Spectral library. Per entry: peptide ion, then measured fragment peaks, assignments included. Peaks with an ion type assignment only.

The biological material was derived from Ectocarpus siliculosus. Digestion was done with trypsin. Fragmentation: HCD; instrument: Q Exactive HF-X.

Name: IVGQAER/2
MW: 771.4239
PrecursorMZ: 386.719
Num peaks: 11
72.082 26 immonium V
86.097 100 immonium L/I
101.071 4 immonium Q
158.092 5 y1-NH3
175.119 56 y1
185.165 77 a2
213.160 20 b2
358.174 4 y3-NH3
375.198 5 y3
560.279 68 y5
659.351 12 y6
Estimated probability: 0.95

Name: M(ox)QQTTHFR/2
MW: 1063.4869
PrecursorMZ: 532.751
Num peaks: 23
84.045 19 immonium Q-NH3
101.072 32 immonium Q
110.072 11 immonium H
158.093 10 y1-NH3
175.119 79 y1
212.104 35 b2-CH4SO
259.076 15 b2-NH3
276.101 52 b2
322.188 45 y2
340.161 19 b3-CH4SO
386.694 15 y6-NH3++
404.163 14 b3
450.231 11 y7-H2O++
450.720 31 y7-NH3++
459.247 38 y3
500.750 53 prec-CH4SO++
523.745 18 prec-H2O++
560.295 43 y4
661.343 87 y5
772.379 18 y6-NH3
789.400 100 y6
900.432 19 y7-NH3
917.460 14 y7
Estimated probability: 0.99

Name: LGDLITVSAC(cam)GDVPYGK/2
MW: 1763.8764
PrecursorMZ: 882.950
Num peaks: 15
129.102 46 y1-H2O
130.086 10 y1-NH3
136.076 42 immonium Y
147.113 19 y1
197.129 16 internal VP
201.123 13 internal TV
204.134 17 y2
286.140 72 b3
371.230 32 a4
399.223 35 b4
464.250 100 y4
563.324 16 y5
1053.466 34 y10
1152.532 13 y11
1253.584 32 y12
Estimated probability: 0.99

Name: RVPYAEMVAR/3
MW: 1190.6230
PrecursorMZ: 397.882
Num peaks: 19
84.045 18 immonium E-H2O
102.056 30 immonium E
104.053 27 immonium M
120.081 100 b2-NH3++
136.076 33 immonium Y
175.119 51 y1
201.088 11 internal AE
229.128 10 y2-NH3
246.156 35 y2
256.177 56 b2
345.225 45 y3
476.265 55 y4
488.298 25 a4
516.293 60 b4
559.336 19 a5
587.328 35 b5
605.308 30 y5
676.344 13 y6
716.373 23 b6
Estimated probability: 0.99

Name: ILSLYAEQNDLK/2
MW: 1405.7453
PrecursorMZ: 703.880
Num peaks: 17
102.055 21 immonium E
129.102 30 y1-H2O
130.087 17 y1-NH3
136.076 49 immonium Y
147.113 33 y1
173.129 35 internal LS-CO
199.181 100 a2
201.123 33 internal LS
227.176 60 b2
260.197 15 y2
296.197 46 b3-H2O
314.207 36 b3
746.366 18 y6
817.403 55 y7
980.467 50 y8
1093.547 15 y9
1180.586 44 y10
Estimated probability: 0.99